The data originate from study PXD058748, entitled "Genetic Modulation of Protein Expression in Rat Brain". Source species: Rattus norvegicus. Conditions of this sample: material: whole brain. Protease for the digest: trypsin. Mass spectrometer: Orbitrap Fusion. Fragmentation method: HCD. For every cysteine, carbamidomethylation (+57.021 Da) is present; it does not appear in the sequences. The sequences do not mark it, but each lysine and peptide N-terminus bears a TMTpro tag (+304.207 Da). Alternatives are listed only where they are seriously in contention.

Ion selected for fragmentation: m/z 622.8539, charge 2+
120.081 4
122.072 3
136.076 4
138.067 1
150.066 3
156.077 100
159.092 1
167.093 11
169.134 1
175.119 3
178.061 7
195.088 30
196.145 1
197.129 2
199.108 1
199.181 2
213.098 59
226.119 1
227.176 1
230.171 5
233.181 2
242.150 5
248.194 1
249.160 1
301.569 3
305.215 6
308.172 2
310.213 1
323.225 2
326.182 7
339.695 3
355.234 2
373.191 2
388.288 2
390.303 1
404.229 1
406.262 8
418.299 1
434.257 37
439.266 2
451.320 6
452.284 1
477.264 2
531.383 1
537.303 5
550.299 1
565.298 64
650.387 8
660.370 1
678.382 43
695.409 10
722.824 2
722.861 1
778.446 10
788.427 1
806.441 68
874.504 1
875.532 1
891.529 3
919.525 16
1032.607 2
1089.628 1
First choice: EMLQLLGH - very strong, 99%
Modifications: only the fixed ones | Elemental formula: C49[13C]7H94N12[15N]2O15S | Calculated mass: 1243.6919 Da | Cleavages seen: 7 of 7 | Protein: NADPH:adrenodoxin oxidoreductase, mitochondrial (Fdxr, P56522) | Measured neutral mass: 1243.693 Da
Annotation: 138.07 = y1-H2O; 156.08 = y1; 195.09 = y2-H2O; 199.18 = int. LL-CO; 213.10 = y2; 227.18 = int. LL; 242.15 = int. LQ; 305.22 = tag ion; 308.17 = y3-H2O; 326.18 = y3; 355.23 = int. LQL; 373.19 = int. MLQ; 406.26 = a1; 434.26 = b1; 439.27 = y4; 537.30 = a2; 550.30 = y5-NH3; 565.30 = b2; 650.39 = a3; 660.37 = b3-H2O; 678.38 = b3; 778.45 = a4; 788.43 = b4-H2O; 806.44 = b4; 891.53 = a5; 919.53 = b5; 1032.61 = b6; 1089.63 = b7